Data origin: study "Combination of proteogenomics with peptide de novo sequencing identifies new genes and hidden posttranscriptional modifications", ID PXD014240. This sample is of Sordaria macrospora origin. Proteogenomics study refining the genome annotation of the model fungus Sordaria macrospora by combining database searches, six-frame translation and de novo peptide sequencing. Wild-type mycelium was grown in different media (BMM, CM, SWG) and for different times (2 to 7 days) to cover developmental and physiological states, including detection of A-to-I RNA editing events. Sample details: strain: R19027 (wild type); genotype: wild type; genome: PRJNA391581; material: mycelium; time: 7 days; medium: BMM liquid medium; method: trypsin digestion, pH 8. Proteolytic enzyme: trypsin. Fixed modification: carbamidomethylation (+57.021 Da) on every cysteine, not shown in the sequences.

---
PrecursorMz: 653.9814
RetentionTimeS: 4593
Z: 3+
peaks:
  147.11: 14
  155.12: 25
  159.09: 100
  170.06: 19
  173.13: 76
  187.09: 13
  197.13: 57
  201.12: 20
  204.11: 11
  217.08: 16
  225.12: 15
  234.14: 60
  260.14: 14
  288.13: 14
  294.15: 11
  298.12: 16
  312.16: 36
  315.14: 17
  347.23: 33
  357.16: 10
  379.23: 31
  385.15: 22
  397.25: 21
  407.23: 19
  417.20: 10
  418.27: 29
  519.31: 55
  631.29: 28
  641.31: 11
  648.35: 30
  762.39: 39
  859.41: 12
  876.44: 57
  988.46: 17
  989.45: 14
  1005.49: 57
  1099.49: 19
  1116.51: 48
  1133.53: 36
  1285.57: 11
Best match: (-17.03)-QISIDTWQENNETALSK (confident)
Mods: cyclisation to pyroglutamate on the N-terminus | Formula: C84H130N22O32 | Monoisotopic mass: 1958.9222 Da | Share of listed intensity explained: 72% | From protein: P-loop containing nucleoside triphosphate hydrolase protein (SMACR_08099, A0A8S8ZKT5) | Protein's organism: Sordaria macrospora | Neutral mass: 1958.922 Da | Stretches of unproven order: Q1-I2, I4-T6
Annotation:
| m/z | ion |
|---|---|
| 147.11 | y1 |
| 159.09 | imm W |
| 197.13 | a2 |
| 201.12 | y4-NH3 2+ |
| 217.08 | int(DT) |
| 225.12 | b2 |
| 234.14 | y2 |
| 260.14 | int(TW-CO) |
| 288.13 | int(TW) |
| 294.15 | b3-H2O |
| 312.16 | b3 |
| 315.14 | int(WQ) |
| 347.23 | y3 |
| 407.23 | b4-H2O |
| 417.20 | int(SIDT) |
| 418.27 | y4 |
| 519.31 | y5 |
| 641.31 | b6 |
| 648.35 | y6 |
| 762.39 | y7 |
| 859.41 | y8-NH3 |
| 876.44 | y8 |
| 988.46 | y9-NH3 |
| 1005.49 | y9 |
| 1116.51 | y10-NH3 |
| 1133.53 | y10 |